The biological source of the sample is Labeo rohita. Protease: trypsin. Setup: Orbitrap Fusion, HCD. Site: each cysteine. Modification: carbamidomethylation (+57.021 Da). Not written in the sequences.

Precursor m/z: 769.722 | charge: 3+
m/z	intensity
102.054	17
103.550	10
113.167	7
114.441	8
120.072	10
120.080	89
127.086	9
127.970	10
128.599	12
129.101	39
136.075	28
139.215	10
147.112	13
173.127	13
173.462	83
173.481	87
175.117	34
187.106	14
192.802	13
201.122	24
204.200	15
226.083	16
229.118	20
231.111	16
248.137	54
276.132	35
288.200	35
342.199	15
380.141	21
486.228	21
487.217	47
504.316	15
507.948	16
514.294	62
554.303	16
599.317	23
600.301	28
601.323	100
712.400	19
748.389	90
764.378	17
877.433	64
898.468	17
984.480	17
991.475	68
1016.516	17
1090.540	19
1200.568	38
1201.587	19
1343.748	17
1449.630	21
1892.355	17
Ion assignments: 102.05 Imm-E; 120.08 Imm-F; 175.12 y1; 201.12 int(LD-CO); 229.12 int(LD); 248.14 a2; 276.13 b2; 288.20 y2; 342.20 int(LDL); 486.23 b4-H2O; 487.22 b4-NH3; 514.29 y4; 599.32 b5-H2O; 600.30 b5-NH3; 601.32 y5; 712.40 b6-H2O; 748.39 y6; 877.43 y7; 991.48 y8; 1016.52 y17++; 1090.54 y9; 1200.57 b10-NH3; 1449.63 y12
Possible identities: {"QFLDLLKEDDVNEFSPELR": "very high"}
Molecular formula: C103H159N25O35
Calculated monoisotopic mass: 2306.1430 Da
Cleavages seen: 10 of 18
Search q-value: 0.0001
Observed mass: 2306.144 Da